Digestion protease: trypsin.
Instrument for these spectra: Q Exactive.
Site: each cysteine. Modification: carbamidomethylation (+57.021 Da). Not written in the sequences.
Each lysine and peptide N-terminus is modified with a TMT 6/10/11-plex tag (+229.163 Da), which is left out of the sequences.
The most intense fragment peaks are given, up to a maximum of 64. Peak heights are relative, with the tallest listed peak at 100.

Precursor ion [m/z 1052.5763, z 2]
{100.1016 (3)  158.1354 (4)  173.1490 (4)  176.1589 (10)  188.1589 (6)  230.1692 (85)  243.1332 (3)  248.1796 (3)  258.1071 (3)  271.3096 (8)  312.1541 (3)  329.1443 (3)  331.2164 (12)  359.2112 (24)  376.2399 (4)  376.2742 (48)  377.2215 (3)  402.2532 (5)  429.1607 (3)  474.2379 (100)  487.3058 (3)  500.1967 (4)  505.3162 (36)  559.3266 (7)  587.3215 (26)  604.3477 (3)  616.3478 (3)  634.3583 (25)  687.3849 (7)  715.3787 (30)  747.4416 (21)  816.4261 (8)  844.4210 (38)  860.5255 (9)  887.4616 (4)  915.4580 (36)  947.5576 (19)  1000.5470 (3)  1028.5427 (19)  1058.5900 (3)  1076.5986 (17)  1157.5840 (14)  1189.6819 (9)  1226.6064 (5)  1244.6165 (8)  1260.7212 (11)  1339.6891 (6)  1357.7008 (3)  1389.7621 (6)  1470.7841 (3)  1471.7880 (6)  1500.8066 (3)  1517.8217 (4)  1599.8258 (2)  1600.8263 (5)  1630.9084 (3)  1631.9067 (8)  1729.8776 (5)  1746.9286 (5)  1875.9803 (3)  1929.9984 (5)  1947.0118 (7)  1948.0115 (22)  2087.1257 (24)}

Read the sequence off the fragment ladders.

The neutral mass is 2103.138 Da for the 2+ precursor at m/z 1052.5763.

y fragments, read from the C-terminus, starting with one water and one proton (19.018):
y1 376.2742: +357.2564 = K(+229.16)
y2 505.3162: +129.0420 = E
y3 634.3583: +129.0421 = E
y4 747.4416: +113.0833 = L/I
y5 860.5255: +113.0839 = L/I
y6 947.5576: +87.0321 = S
y7 1076.5986: +129.0410 = E
y8 1189.6819: +113.0833 = L/I
y9 1260.7212: +71.0393 = A
y10 1389.7621: +129.0409 = E
y11 1517.8217: +128.0596 = Q
y12 1630.9084: +113.0867 = L/I
From the last y ion to the intact peptide (MH+): 473.24 = a gap, perhaps D + E, or M(+15.99) + P, after taking off the terminal +229.16

b series (read from the N-terminus; start 1.007, a proton):
b1 359.2112: +358.2039 = E with the terminal +229.16
b2 474.2379: +115.0267 = D
b3 587.3215: +113.0836 = L/I
b4 715.3787: +128.0572 = Q
b5 844.4210: +129.0423 = E
b6 915.4580: +71.0370 = A
b7 1028.5427: +113.0847 = L/I
b8 1157.5840: +129.0413 = E
b9 1244.6165: +87.0325 = S
b10 1357.7008: +113.0843 = L/I
b11 1470.7841: +113.0833 = L/I
b12 1599.8258: +129.0417 = E
From: last b ion; to: whole peptide (MH+ - H2O); difference: 486.31 = a gap, perhaps E + K(+229.16)

The matching peptide is EDIQEAIESLLEEK; 2103.135 Da is its calculated mass. These steps cannot tell L from I.

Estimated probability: 99%
Peaks accounted for:
  230.1692 tag ion
  243.1332 IE internal
  258.1071 QE internal
  329.1443 QEA internal
  331.2164 a1
  359.2112 b1
  376.2742 y1
  474.2379 b2
  487.3058 y2-H2O
  505.3162 y2
  559.3266 a3
  587.3215 b3
  616.3478 y3-H2O
  634.3583 y3
  687.3849 a4
  715.3787 b4
  747.4416 y4
  816.4261 a5
  844.4210 b5
  860.5255 y5
  887.4616 a6
  915.4580 b6
  947.5576 y6
  1000.5470 a7
  1028.5427 b7
  1058.5900 y7-H2O
  1076.5986 y7
  1157.5840 b8
  1189.6819 y8
  1226.6064 b9-H2O
  1244.6165 b9
  1260.7212 y9
  1339.6891 b10-H2O
  1357.7008 b10
  1389.7621 y10
  1470.7841 b11
  1500.8066 y11-NH3
  1517.8217 y11
  1599.8258 b12
  1630.9084 y12